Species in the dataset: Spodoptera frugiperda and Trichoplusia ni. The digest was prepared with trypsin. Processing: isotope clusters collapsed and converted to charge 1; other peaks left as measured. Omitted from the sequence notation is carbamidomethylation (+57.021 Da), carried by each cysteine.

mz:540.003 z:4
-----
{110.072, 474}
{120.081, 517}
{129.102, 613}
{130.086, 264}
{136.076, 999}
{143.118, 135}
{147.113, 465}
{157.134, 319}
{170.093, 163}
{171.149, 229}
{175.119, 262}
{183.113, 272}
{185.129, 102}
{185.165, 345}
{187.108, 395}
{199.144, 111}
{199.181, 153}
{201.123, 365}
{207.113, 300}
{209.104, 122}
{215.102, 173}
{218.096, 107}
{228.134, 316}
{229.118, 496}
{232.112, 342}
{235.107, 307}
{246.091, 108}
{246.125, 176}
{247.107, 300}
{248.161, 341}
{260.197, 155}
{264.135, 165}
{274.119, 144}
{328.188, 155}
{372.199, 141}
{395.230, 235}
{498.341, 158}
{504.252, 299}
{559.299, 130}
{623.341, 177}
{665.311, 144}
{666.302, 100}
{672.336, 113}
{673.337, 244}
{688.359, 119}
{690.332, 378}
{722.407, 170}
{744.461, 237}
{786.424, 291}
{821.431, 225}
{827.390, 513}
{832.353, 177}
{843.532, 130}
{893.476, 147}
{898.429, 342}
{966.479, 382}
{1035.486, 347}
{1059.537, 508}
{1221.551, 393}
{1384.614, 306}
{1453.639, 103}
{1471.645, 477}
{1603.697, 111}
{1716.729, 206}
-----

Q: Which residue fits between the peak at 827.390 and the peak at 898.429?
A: Gap 71.039: alanine (A), residue mass 71.037.

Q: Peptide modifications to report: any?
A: No, none to report.

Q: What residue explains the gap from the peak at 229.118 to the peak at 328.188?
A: Difference 99.070, in line with valine (V) (residue mass 99.068).

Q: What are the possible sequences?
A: IDVINMSYGEHAHWSNAGR (0.99)

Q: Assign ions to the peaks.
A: {"136.08": "immonium Y", "827.39": "y7", "229.12": "b2", "1471.65": "y13", "110.07": "immonium H", "1221.55": "y11", "690.33": "y6", "201.12": "a2", "1035.49": "y9", "898.43": "y8", "1384.61": "y12", "504.25": "y5", "175.12": "y1", "1716.73": "y15", "328.19": "b3", "1453.64": "y13-H2O"}

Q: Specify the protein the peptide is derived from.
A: Tripeptidyl-peptidase 2 (LOC118270623, A0A9R0DX03, Spodoptera frugiperda), residues 392 to 410; the same sequence is also encoded elsewhere (other genes: 2).

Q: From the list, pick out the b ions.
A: b2 and b3.

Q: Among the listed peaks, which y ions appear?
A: y1, y5, y6, y7, y8, y9, y11, y12, y13 and y15.